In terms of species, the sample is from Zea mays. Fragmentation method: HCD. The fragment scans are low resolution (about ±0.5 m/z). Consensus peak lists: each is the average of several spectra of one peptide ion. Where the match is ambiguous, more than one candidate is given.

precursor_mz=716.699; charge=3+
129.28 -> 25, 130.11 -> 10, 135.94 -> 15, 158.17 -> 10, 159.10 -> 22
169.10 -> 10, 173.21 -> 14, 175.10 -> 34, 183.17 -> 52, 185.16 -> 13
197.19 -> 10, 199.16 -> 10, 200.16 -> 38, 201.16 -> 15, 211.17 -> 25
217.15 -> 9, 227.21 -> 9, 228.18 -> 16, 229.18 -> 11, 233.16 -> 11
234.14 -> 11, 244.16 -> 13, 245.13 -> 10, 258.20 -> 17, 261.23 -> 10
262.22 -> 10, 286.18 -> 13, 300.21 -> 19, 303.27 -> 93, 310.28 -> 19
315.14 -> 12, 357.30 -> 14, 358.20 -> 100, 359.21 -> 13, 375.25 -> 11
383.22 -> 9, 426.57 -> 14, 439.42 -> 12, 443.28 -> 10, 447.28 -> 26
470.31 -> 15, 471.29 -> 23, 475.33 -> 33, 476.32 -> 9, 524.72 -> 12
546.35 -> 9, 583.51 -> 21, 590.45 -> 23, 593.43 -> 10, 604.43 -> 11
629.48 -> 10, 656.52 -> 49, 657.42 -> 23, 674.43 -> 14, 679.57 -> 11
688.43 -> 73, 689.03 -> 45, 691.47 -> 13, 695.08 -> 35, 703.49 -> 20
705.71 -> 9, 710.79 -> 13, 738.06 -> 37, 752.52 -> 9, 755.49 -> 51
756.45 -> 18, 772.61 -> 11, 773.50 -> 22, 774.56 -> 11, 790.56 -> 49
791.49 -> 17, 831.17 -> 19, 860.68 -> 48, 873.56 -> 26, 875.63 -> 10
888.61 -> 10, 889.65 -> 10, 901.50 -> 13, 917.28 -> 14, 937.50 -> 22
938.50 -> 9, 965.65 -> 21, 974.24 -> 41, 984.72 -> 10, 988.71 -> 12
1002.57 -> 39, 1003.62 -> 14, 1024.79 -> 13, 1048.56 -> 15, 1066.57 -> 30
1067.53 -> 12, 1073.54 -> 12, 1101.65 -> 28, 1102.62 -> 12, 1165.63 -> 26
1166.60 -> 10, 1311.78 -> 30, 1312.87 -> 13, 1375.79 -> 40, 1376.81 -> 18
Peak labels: y1 +R 175.10, y2 +K 303.27, y4 +GD 475.33, y5 +D 590.45, y6 +L 703.49, y7 +S 790.56, y8 +M[+15.9949] 937.50, y9 +E 1066.57, y10 +V 1165.63, y10²⁺ 583.51, y12 +PI 1375.79, y12²⁺ 688.43, y13²⁺ +V 738.06, y14²⁺ +W 831.17, b2 +QV 228.18, b3 +M[+15.9949] 375.25, b5 +LW 674.43, b6 +V 773.50, y1-NH3 158.17, b2-NH3 211.17, b3-NH3 358.20, b4-H2O 470.31, b4-NH3 471.29, b6-H2O 755.49, a2 200.16, precursor-H2O³⁺ 710.79, imm W 159.10, b3-NH3 13C 359.21, y4 13C 476.32, b6 13C 774.56, y7 13C 791.49, y8 13C 938.50, y9 13C 1067.53, y10 13C 1166.60, y12 13C 1376.81
Suggested sequence: QVM[+15.9949]LWVPIVEM[+15.9949]SLDGDKR
Conf.: 0.99
Elemental formula: C94H154N24O29S2
Monoisotopic mass: 2147.0755 Da
Matched intensity: 47%
Order not fixed by the main ion series: Q1-V2, P7-I8, G15-D16